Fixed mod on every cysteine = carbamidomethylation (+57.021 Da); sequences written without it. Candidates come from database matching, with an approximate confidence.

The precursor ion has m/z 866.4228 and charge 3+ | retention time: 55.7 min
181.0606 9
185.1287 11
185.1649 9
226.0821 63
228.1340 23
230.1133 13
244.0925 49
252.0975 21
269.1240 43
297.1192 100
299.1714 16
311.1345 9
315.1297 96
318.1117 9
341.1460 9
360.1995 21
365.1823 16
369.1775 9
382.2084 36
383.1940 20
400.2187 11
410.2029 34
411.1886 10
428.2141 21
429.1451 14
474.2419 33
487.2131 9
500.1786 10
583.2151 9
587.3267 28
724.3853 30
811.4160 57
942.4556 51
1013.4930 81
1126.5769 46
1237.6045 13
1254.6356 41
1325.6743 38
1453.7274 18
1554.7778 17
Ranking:
- ENALVQMADATQAQLAMSHLNGQR, confident
Monoisotopic mass: 2596.2486 Da | Explained intensity: 81%
Ions assigned:
AL internal	185.1287
b_2-18	226.0821
VQ internal	228.1340
TQ internal	230.1133
b_2	244.0925
b_3-18	297.1192
NAL internal	299.1714
b_3	315.1297
MAD internal	318.1117
y_3	360.1995
a_4	400.2187
b_4-18	410.2029
b_4-17	411.1886
b_4	428.2141
y_4	474.2419
y_5	587.3267
y_6	724.3853
y_7	811.4160
y_8	942.4556
y_9	1013.4930
y_10	1126.5769
y_11-17	1237.6045
y_11	1254.6356
y_12	1325.6743
y_13	1453.7274
y_14	1554.7778

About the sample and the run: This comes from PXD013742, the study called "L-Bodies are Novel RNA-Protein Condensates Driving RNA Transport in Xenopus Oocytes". The sample comes from Xenopus laevis. Conditions of this sample: material: oocyte lysate, cross-linked, size-exclusion void-volume fractions; time: stage II oocyte. Protease used: trypsin. Acquisition was done on Q Exactive.